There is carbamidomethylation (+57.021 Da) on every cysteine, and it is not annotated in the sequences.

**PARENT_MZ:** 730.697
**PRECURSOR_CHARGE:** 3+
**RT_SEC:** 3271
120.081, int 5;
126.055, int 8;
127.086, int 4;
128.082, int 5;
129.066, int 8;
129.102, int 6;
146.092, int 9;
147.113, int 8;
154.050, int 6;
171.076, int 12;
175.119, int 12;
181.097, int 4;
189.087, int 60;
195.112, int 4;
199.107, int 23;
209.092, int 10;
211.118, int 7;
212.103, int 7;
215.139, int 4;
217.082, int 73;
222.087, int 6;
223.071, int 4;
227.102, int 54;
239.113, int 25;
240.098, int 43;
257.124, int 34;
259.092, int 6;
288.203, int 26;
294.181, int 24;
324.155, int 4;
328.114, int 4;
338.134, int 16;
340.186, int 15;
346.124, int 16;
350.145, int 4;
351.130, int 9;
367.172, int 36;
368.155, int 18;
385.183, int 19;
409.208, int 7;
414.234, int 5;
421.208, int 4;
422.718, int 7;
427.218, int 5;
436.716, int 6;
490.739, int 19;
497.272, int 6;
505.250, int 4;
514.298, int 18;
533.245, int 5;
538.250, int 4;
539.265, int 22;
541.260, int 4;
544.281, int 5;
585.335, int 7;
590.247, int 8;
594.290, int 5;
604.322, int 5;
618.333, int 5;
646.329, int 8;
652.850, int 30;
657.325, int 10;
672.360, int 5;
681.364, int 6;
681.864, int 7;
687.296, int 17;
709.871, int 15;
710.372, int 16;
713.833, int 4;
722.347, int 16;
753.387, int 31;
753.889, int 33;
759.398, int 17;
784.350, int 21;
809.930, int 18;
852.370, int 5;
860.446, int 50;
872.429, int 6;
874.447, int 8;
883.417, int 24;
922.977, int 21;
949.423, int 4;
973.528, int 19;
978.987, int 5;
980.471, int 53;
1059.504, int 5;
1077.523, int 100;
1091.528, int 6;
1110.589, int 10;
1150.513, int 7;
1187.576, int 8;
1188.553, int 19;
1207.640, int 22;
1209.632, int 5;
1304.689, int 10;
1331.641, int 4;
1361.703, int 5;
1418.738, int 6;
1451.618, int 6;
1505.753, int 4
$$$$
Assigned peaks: {"y1": 175.119, "a2": 189.087, "internal-GGP": 212.103, "b2": 217.082, "y2": 288.203, "b3-H2O": 328.114, "internal-PEL": 340.186, "b3": 346.124, "internal-PELS": 427.218, "y4-NH3": 497.272, "y4": 514.298, "internal-PELSGG": 541.260, "y5": 585.335, "y11²⁺": 604.322, "y12²⁺": 652.850, "y6": 672.360, "y13²⁺": 681.364, "y13²⁺ M+1": 681.864, "y14²⁺": 709.871, "y14²⁺ M+1": 710.372, "y15²⁺": 753.387, "y15²⁺ M+1": 753.889, "y7": 759.398, "y16²⁺": 809.930, "y8": 860.446, "y17²⁺": 874.447, "y18²⁺": 922.977, "y9": 973.528, "y19-NH3²⁺": 978.987, "y10": 1110.589, "y11": 1207.640, "y12": 1304.689, "y13": 1361.703, "y14": 1418.738}
ID: SEEPELSGGPPHITSSAPELR
Probability correct: 99%
Modifications: none
Theoretical neutral mass: 2189.0600 Da
Cleavages seen: 18 of 20
From protein: Extended synaptotagmin-1 (ESYT1, Q9BSJ8)
Location: 935-955
Neutral mass: 2189.069 Da
Residues the ladder does not order: S1-E2, P18-E19

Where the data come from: The sample derives from Homo sapiens. Recorded for this sample: clinical group: histologically normal; time: adult; material: gallbladder; extract: basic reversed-phase peptide fractionation; method: basic reversed-phase fractionation, LTQ Orbitrap Elite; fraction: 24. Fragmentation by HCD.